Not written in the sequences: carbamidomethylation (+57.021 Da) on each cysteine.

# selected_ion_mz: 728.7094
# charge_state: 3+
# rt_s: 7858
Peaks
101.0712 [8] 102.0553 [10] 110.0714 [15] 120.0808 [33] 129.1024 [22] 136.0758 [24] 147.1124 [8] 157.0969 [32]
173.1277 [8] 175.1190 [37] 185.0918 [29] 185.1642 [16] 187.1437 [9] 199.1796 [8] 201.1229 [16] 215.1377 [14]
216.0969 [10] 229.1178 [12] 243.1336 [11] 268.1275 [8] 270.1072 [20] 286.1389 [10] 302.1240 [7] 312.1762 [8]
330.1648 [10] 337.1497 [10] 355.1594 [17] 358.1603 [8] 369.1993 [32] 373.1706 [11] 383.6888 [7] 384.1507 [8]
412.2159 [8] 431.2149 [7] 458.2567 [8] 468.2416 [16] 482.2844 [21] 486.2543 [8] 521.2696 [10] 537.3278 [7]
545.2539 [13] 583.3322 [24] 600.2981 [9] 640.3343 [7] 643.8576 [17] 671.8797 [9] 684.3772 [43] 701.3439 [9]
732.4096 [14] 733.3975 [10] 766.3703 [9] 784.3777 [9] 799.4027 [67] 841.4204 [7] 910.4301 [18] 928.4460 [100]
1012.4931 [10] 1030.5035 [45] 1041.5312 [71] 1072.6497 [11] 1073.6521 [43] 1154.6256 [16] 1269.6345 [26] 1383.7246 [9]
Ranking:
* SPTSINTTLDILEDTTLGHR	99%
PTMs: none
Chemical formula: C92H154N26O35
Mass error: -0.3 ppm
Intensity explained: 72%
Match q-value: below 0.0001
Protein: Sodium channel protein type 7 subunit alpha (Scn7a, B1AYL1)
Observed mass: 2183.106 Da
Stretches of unproven order: S1-P2, T8-L9
Annotated peaks:
imm. E	102.0553
imm. H	110.0714
a2	157.0969
int. SI-CO	173.1277
y1	175.1190
b2	185.0918
int. TL-CO	187.1437
int. SI	201.1229
int. TL	215.1377
int. NT	216.0969
int. LD	229.1178
int. LE	243.1336
b3-H2O	268.1275
b3	286.1389
y2	312.1762
int. TLD	330.1648
b4-H2O	355.1594
int. LED	358.1603
y3	369.1993
b4	373.1706
int. TTLD	431.2149
a5	458.2567
b5-H2O	468.2416
y4	482.2844
b5	486.2543
y9(2+)	521.2696
y5	583.3322
b6	600.2981
y6	684.3772
b7	701.3439
b8-H2O	784.3777
y7	799.4027
y15-NH3(2+)	841.4204
y8-H2O	910.4301
y8	928.4460
b10-H2O	1012.4931
b10	1030.5035
y9	1041.5312
y10	1154.6256
y11	1269.6345

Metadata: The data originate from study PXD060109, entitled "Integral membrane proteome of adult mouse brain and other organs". This sample is of Mus musculus origin. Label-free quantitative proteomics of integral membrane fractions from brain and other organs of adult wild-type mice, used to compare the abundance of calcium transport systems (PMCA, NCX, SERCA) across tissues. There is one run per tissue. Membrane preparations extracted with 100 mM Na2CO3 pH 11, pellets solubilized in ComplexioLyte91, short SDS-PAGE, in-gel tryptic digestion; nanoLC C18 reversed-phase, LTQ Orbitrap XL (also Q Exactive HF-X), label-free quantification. The digesting enzyme was trypsin.